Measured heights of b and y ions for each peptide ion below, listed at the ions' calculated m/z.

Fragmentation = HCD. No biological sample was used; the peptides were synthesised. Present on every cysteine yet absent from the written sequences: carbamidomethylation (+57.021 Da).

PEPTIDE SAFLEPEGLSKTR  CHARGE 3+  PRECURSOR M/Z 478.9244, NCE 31
159.076; 16 = b2
175.119; 2 = y1
276.167; 3 = y2
306.145; 10 = b3
331.203; 5 = y6++
395.725; 4 = y7++
404.262; 3 = y3
419.229; 1 = b4
444.251; 100 = y8++
491.294; 14 = y4
508.772; 16 = y9++
565.314; 13 = y10++
604.378; 4 = y5
638.848; 12 = y11++
661.399; 16 = y6
790.442; 8 = y7
887.495; 39 = y8
1016.537; 6 = y9

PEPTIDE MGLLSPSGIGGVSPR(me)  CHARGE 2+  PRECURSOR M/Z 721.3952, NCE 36
189.069; 28 = b2
189.135; 9 = y1
286.187; 5 = y2
302.153; 34 = b3
373.219; 3 = y3
470.764; 11 = y10++
514.280; 2 = y11++
529.309; 5 = y5
586.331; 26 = y6
699.415; 3 = y7
756.436; 13 = y8
843.468; 16 = y9
940.521; 100 = y10
1027.553; 54 = y11
1140.637; 10 = y12

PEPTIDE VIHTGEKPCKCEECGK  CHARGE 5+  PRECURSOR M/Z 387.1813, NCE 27
147.113; 8 = y1
175.613; 2 = b3++
204.134; 11 = y2
350.219; 4 = b3
364.165; 25 = y3
389.825; 25 = y9+++
391.644; 6 = y6++
455.691; 4 = y7++
493.208; 16 = y4
494.544; 24 = y12+++
511.758; 2 = b9++
528.227; 100 = y13+++
535.707; 12 = y8++
573.913; 41 = y14+++
575.805; 4 = b10++
584.233; 70 = y9++
622.250; 11 = y5
648.281; 11 = y10++
712.802; 7 = y11++
741.313; 16 = y12++
782.281; 15 = y6
791.837; 9 = y13++
910.376; 4 = y7
1167.459; 5 = y9

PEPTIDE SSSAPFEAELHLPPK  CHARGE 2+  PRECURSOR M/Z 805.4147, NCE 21
333.140; 14 = b4
341.218; 71 = y3
454.302; 7 = y4
639.348; 100 = y11++
674.867; 14 = y12++
718.383; 14 = y13++
904.525; 14 = y8
1269.611; 36 = b12
1277.689; 50 = y11

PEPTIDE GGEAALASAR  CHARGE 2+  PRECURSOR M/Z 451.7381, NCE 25
115.050; 18 = b2
175.119; 3 = y1
244.093; 42 = b3
246.156; 6 = y2
259.158; 3 = y5++
294.677; 1 = y6++
315.130; 31 = b4
330.195; 2 = y7++
333.188; 31 = y3
386.167; 31 = b5
394.717; 2 = y8++
404.225; 93 = y4
499.251; 13 = b6
517.309; 100 = y5
570.288; 5 = b7
588.346; 91 = y6
659.383; 53 = y7
788.426; 2 = y8

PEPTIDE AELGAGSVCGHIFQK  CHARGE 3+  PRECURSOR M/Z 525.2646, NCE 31
147.113; 19 = y1
201.087; 100 = b2
275.171; 10 = y2
314.171; 6 = b3
371.193; 3 = b4
422.240; 26 = y3
442.230; 1 = b5
445.221; 12 = y7++
494.755; 16 = y8++
535.324; 12 = y4
538.271; 13 = y9++
566.782; 53 = y10++
602.301; 31 = y11++
630.811; 98 = y12++
672.383; 7 = y5
687.353; 46 = y13++
729.404; 25 = y6
889.435; 49 = y7
988.503; 18 = y8
1075.535; 7 = y9
1132.557; 12 = y10
1203.594; 1 = y11
1260.615; 3 = y12